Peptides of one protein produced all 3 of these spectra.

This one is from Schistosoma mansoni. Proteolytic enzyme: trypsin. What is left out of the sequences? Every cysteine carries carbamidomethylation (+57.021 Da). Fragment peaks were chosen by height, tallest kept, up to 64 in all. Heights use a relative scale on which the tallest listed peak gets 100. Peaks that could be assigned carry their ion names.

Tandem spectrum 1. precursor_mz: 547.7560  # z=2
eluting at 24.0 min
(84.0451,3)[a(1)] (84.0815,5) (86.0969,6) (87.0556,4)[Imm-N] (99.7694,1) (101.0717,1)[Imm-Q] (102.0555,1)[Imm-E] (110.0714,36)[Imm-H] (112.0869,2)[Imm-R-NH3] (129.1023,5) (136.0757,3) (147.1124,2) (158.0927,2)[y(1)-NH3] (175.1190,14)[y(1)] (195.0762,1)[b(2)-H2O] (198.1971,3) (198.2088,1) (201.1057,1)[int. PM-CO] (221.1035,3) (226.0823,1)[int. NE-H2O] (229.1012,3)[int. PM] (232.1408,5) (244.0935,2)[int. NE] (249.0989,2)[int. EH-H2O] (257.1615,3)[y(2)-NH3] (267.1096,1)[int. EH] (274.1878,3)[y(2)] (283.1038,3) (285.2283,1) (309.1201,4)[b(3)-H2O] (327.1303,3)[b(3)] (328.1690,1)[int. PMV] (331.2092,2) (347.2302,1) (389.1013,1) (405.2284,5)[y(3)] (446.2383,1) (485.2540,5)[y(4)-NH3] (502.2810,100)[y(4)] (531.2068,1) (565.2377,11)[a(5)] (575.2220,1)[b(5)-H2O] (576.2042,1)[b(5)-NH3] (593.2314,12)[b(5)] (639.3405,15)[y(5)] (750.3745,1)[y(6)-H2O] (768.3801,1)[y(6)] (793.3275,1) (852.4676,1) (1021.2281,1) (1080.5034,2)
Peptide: [Gln->pyro-Glu]-QTNEHPMVR
Estimated probability: 99%
Could also be: n/a

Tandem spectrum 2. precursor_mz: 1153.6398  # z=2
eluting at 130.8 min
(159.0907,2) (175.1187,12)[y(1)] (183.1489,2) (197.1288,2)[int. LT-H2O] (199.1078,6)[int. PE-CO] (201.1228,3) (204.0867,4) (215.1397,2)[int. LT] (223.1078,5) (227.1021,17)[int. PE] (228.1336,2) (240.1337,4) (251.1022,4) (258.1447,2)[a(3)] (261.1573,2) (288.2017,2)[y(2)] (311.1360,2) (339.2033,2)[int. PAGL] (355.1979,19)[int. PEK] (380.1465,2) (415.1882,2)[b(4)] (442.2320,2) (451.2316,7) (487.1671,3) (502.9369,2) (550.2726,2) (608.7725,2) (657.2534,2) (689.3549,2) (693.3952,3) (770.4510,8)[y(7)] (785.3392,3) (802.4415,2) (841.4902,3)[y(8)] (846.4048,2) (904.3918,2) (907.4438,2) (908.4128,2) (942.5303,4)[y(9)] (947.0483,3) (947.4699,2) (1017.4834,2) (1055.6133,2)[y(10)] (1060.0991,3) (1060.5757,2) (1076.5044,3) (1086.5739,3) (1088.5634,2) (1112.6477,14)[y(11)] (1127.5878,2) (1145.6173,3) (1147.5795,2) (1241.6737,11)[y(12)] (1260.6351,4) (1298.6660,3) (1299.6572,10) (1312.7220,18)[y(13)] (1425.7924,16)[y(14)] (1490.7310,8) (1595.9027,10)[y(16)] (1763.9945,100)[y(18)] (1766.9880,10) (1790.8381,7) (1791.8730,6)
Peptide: TSPEKPAGLLAEGLTAPNSALLR
Estimated probability: 99%
Could also be: n/a

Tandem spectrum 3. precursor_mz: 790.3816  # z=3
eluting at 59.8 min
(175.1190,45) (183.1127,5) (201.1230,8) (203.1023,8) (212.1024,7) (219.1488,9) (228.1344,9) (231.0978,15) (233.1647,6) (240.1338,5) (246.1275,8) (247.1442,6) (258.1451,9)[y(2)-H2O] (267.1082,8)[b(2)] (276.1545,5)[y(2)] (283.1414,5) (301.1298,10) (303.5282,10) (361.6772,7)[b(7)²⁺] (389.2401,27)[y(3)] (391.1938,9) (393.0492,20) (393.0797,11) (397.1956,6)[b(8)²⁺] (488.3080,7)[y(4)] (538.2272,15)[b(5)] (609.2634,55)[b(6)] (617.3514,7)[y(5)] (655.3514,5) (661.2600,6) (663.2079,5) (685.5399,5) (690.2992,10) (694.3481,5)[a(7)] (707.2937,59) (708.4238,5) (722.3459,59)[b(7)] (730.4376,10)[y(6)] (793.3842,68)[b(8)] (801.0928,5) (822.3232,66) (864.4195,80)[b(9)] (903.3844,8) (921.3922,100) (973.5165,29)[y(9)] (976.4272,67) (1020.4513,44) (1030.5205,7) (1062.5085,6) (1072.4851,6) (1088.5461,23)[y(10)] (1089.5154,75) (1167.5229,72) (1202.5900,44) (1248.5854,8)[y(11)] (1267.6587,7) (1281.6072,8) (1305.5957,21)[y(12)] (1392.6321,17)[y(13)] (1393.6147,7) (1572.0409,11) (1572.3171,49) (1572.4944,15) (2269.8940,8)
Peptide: HEAAEALAALSGCDGADIEVIEK
Estimated probability: 99%
Could also be: n/a

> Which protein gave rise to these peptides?
Deoxyhypusine hydroxylase (dohh, G4VSX8).

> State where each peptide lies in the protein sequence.
HEAAEALAALSGCDGADIEVIEK (100-122), TSPEKPAGLLAEGLTAPNSALLR (225-247), QTNEHPMVR (272-280).

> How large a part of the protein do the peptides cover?
55/358 residues (15%).